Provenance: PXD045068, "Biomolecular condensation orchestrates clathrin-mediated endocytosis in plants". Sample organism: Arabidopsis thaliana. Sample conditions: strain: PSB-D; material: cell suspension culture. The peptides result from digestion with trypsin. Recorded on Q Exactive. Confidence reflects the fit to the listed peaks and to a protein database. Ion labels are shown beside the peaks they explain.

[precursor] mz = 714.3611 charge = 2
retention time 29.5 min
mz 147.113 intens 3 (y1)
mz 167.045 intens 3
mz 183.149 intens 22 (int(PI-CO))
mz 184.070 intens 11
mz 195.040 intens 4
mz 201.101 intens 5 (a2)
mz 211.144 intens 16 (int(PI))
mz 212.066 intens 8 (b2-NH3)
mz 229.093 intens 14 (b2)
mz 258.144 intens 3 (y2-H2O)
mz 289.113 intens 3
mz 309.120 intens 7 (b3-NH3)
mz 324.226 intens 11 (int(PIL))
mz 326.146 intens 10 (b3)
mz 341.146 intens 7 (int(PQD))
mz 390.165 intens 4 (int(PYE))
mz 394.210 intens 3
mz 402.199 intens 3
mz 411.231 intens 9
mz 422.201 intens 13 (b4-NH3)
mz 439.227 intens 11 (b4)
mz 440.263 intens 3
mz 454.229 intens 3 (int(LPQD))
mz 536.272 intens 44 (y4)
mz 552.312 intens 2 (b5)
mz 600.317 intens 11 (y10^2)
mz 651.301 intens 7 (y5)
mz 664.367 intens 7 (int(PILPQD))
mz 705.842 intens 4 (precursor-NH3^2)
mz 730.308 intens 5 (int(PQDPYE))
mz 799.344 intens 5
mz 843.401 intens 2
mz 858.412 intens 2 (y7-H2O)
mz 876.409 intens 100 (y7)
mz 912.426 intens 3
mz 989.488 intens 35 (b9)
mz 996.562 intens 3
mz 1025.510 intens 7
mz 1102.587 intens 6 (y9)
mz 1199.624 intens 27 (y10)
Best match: NNPILPQDPYEK
Estimated probability: 99%
Not ruled out: none
Modifications: none
Elemental formula: C64H98N16O21
Theoretical neutral mass: 1426.7092 Da
Matched intensity: 87%
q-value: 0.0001
Measured neutral mass: 1426.708 Da
Stretches of unproven order: P6-Q7, Y10-E11